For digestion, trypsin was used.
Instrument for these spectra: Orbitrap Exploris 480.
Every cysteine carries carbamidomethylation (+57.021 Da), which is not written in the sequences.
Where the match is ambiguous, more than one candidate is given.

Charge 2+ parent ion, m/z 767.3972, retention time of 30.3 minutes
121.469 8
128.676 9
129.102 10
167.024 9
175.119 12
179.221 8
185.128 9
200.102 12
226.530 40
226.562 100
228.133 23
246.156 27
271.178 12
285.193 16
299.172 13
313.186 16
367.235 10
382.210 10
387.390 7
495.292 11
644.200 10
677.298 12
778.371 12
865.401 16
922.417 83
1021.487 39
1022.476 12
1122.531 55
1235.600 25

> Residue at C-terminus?
Arginine, i.e. R.

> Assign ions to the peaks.
175.119 y1
246.156 y2
778.371 y7
865.401 y8
922.417 y9
1021.487 y10
1122.531 y11
1235.600 y12
228.133 b3
299.172 b4
495.292 b6-H2O
271.178 a4
185.128 internal AL
200.102 internal AGA
313.186 internal AGAL

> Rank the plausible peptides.
VAGALTVGSTTNTDAR
Confidence in the match: 99%
Runners-up: -